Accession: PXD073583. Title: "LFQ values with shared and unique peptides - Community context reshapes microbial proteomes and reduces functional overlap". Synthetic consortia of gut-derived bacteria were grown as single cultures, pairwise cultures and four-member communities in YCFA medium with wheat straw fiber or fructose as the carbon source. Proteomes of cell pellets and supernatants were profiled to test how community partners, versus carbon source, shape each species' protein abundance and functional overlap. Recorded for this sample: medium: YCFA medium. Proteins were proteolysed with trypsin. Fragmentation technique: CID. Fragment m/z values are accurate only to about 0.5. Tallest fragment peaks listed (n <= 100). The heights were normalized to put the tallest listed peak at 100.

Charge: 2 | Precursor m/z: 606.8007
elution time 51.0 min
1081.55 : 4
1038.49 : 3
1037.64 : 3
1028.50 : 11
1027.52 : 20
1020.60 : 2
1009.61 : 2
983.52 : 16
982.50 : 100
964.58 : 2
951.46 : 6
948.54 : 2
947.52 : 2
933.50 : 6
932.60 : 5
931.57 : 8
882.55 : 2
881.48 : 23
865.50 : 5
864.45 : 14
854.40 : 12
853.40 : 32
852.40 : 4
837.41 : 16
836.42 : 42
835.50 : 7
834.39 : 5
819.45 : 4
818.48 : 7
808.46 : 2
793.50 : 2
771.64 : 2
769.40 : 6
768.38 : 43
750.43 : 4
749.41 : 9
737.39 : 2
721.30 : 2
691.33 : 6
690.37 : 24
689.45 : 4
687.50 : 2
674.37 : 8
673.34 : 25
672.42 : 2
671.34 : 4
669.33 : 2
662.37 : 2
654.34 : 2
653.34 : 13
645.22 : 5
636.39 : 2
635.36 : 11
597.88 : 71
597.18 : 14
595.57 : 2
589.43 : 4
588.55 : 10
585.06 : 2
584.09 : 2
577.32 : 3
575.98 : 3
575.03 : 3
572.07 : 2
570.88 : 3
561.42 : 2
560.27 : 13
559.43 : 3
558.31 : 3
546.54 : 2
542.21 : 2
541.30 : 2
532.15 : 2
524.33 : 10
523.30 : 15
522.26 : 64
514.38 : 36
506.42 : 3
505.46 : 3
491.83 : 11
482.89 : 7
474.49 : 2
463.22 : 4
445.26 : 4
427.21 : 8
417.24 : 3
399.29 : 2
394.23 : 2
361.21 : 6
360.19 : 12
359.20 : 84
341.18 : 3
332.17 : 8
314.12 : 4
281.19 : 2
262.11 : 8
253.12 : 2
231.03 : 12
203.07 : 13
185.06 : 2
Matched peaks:
* 262.11 = y2+
* 359.20 = y3+
* 522.26 = y4+
* 635.36 = y5+
* 749.41 = y6+
* 864.45 = y7+
* 1027.52 = y8+
* 514.38 = y8++
* 185.06 = b2+
* 463.22 = b4+
* 577.32 = b5+
* 690.37 = b6+
* 853.40 = b7+
* 1037.64 = b9+
* 341.18 = y3-H2O+
* 445.26 = b4-H2O+
* 560.27 = b5-NH3+
* 673.34 = b6-NH3+
* 835.50 = b7-H2O+
* 836.42 = b7-NH3+
* 933.50 = b8-NH3+
* 662.37 = a6+
* 597.18 = prec-H2O++
* 360.19 = y3+ isotope
* 523.30 = y4+ isotope
* 561.42 = b5-NH3+ isotope
* 636.39 = y5+ isotope
* 674.37 = b6-NH3+ isotope
* 691.33 = b6+ isotope
* 750.43 = y6+ isotope
* 837.41 = b7-NH3+ isotope
* 854.40 = b7+ isotope
* 865.50 = y7+ isotope
* 1028.50 = y8+ isotope
Interpretation: ALYDNLYPSR picked at isotope +1
Confidence in the match: very likely, 90%
Formula: C55H82N14O17
Intensity explained: 51%
Neutral mass: 1211.587 Da (M+1 peak)
Stretches of unproven order: A1-L2